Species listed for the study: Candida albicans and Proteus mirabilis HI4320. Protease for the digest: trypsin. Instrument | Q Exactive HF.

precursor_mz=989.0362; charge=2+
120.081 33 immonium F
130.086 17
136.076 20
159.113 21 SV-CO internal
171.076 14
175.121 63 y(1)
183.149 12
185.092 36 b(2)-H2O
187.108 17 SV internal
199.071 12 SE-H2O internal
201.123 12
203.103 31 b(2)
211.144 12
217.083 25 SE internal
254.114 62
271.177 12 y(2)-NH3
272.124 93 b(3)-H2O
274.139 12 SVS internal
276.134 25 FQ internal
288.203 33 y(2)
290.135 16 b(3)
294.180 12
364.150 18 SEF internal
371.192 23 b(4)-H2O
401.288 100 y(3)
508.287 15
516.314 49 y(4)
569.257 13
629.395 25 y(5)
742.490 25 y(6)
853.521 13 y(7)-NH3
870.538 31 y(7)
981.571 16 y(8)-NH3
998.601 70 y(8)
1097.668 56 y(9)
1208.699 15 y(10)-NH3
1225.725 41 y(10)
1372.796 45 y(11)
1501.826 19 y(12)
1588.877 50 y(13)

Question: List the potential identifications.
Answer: {"TTSVSEFQVQQLLDILR": 0.99}

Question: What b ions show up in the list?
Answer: b2 and b3.

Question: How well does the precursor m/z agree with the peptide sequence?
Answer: Expected m/z 989.0362; deviation 0.0 ppm.

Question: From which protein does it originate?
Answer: Nucleotide-binding protein PMI0103 (PMI0103, B4EU40, Proteus mirabilis), residues 50 to 66.

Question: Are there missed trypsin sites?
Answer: No site was missed.